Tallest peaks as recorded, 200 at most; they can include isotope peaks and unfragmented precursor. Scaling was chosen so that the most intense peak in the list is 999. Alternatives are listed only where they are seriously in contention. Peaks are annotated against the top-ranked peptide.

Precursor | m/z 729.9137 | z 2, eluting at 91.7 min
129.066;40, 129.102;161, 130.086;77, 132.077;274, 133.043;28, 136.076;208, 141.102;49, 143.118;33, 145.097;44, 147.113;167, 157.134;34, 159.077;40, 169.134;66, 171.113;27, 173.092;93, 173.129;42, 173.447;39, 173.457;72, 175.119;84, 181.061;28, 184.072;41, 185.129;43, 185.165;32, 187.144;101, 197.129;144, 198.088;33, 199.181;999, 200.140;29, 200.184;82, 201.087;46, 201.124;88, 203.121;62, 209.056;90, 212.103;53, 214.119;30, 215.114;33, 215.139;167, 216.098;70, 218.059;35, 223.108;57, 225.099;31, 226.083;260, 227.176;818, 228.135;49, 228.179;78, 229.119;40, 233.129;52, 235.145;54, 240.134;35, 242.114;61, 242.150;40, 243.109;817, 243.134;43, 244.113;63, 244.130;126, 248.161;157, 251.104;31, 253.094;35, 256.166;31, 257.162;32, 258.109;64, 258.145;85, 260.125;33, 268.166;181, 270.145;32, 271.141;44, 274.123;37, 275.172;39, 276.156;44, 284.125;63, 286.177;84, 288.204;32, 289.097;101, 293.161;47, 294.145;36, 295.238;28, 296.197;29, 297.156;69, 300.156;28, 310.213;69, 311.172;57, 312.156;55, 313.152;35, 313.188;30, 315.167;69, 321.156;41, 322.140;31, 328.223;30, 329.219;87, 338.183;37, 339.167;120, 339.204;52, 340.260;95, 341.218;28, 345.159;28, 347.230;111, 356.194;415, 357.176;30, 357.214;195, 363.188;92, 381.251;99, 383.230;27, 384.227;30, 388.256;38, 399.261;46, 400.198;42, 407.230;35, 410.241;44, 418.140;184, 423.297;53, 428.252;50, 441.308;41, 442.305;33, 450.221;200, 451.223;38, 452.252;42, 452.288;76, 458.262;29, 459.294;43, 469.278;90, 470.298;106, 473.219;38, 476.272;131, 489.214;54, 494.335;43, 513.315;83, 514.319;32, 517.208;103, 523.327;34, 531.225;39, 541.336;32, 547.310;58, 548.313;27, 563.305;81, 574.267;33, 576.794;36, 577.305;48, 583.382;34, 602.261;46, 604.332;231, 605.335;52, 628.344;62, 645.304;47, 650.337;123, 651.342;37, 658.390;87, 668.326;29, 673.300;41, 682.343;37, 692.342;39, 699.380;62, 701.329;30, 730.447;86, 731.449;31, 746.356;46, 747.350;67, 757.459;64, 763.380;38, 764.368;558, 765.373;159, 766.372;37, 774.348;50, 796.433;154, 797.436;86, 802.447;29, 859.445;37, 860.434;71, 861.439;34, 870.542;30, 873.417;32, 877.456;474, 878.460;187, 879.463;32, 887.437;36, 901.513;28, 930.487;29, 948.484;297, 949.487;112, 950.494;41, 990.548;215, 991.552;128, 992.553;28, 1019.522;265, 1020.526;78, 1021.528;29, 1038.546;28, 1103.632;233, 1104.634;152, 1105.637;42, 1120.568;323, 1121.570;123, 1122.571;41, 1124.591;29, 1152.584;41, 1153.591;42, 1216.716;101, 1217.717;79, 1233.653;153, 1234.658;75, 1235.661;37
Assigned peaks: y1 +K at 147.11; y2 +E at 276.16; y3 +S at 363.19; y4 +S at 450.22; y5 +L at 563.31; y6 +S at 650.34; y8 +LN at 877.46; y9 +I at 990.55; y10 +L at 1103.63; y11 +I at 1216.72; b2 +NQ at 243.11; b3 +I at 356.19; b4 +L at 469.28; y1-H2O at 129.10; y1-NH3 at 130.09; y2-H2O at 258.15; y7-NH3 at 747.35; y8-NH3 at 860.43; b2-H2O at 225.10; b2-NH3 at 226.08; b3-H2O at 338.18; b3-NH3 at 339.17; b4-NH3 at 452.25; a2 at 215.11; int LNS-H2O at 297.16; int LNS at 315.17; int ILN at 341.22; int ILNS at 428.25; b2+i at 244.11; y4+i at 451.22; y6+i at 651.34; y8-NH3+i at 861.44; y8+i at 878.46; y8+2i at 879.46; y9+i at 991.55; y9+2i at 992.55; y10+i at 1104.63; y10+2i at 1105.64; y11+i at 1217.72
Sequence: NQILILNSLSSEK
Probability: 0.70
Other contenders: NQLLILNSLSSEK (0.30)
Precursor neutral mass: 1457.813 Da
Looks chimeric with: LIITAAIC(cam)GAEVTK, charge 2, m/z 730.41; its peaks: b2 at 227.18; y2 at 248.16; b3 at 340.26; y3 at 347.23; b4 at 441.31; y4 at 476.27; y5 at 547.31; b6 at 583.38; y6 at 604.33; y9 at 948.48; y10 at 1019.52; y11 at 1120.57; y12 at 1233.65

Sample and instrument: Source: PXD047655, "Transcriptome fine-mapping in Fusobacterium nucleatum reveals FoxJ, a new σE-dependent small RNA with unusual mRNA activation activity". The sample comes from Fusobacterium nucleatum subsp. nucleatum ATCC 23726. Conditions of this sample: strain: ATCC 23726; material: cells; genome: NZ_CP028109.1. Digestion enzyme: trypsin. The peptide ions were fragmented by HCD; the mass spectrometer was Orbitrap Fusion.